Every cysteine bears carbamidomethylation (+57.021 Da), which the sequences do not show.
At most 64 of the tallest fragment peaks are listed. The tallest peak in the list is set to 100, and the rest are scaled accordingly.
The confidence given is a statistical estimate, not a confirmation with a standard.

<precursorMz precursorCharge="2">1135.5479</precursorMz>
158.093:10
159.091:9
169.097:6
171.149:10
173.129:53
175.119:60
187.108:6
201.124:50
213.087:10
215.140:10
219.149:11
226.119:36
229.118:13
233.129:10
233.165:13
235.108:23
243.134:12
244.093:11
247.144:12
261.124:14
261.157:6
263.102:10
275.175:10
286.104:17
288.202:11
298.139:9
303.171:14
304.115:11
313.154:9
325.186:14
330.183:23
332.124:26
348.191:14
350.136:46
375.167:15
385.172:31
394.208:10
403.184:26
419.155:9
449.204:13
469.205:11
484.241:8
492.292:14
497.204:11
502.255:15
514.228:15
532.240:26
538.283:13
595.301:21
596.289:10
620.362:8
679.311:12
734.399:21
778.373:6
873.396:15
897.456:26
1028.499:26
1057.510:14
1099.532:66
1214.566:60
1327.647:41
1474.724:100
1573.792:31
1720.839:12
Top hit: SIFSDFVFLDAMYNQGFIR
ID confidence: 99%
Elemental formula: C107H152N24O29S | Theoretical neutral mass: 2269.0878 Da | Backbone bonds with an ion: 15 of 18 | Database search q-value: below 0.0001 | Protein: NADH dehydrogenase [ubiquinone] 1 alpha subcomplex subunit 10, mitochondrial (NDUFA10, A0ABI7X5N5) | Protein positions: 162-180 | Organism: Felis catus | Neutral mass: 2269.081 Da | Residues the ladder does not order: S1-I2, S4-D5, G16-F17
Assignments:
158.093:10 (y1-NH3+)
159.091:9 (?)
169.097:6 (?)
171.149:10 (?)
173.129:53 (a2+)
175.119:60 (y1+)
187.108:6 (?)
201.124:50 (b2+)
213.087:10 (?)
215.140:10 (?)
219.149:11 (internal-FV-CO)
226.119:36 (?)
229.118:13 (internal-LD)
233.129:10 (?)
233.165:13 (?)
235.108:23 (internal-FS)
243.134:12 (?)
244.093:11 (?)
247.144:12 (internal-FV)
261.124:14 (?)
261.157:6 (?)
263.102:10 (internal-DF)
275.175:10 (?)
286.104:17 (?)
288.202:11 (y2+)
298.139:9 (?)
303.171:14 (?)
304.115:11 (?)
313.154:9 (?)
325.186:14 (?)
330.183:23 (b3-H2O+)
332.124:26 (internal-FSD-H2O)
348.191:14 (b3+)
350.136:46 (internal-FSD)
375.167:15 (?)
385.172:31 (?)
394.208:10 (?)
403.184:26 (?)
419.155:9 (?)
449.204:13 (internal-SDFV)
469.205:11 (?)
484.241:8 (?)
492.292:14 (y4+)
497.204:11 (internal-FSDF)
502.255:15 (?)
514.228:15 (?)
532.240:26 (b5-H2O+)
538.283:13 (?)
595.301:21 (?)
596.289:10 (?)
620.362:8 (y5+)
679.311:12 (b6-H2O+)
734.399:21 (y6+)
778.373:6 (b7-H2O+)
873.396:15 (?)
897.456:26 (y7+)
1028.499:26 (y8+)
1057.510:14 (?)
1099.532:66 (y9+)
1214.566:60 (y10+)
1327.647:41 (y11+)
1474.724:100 (y12+)
1573.792:31 (y13+)
1720.839:12 (y14+)

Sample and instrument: The analysed material came from Felis catus. Resource study building a PeptideAtlas of the domestic cat proteome from immortalized feline cell lines, several tissues and serum using DDA proteomics. Tissues come from a single healthy cat, acquired as technical replicate runs; the aim is identification coverage, not comparison between groups. The sample: material: brain tissue; health: healthy. The protease here was trypsin. Data were collected with HCD fragmentation on Q Exactive HF.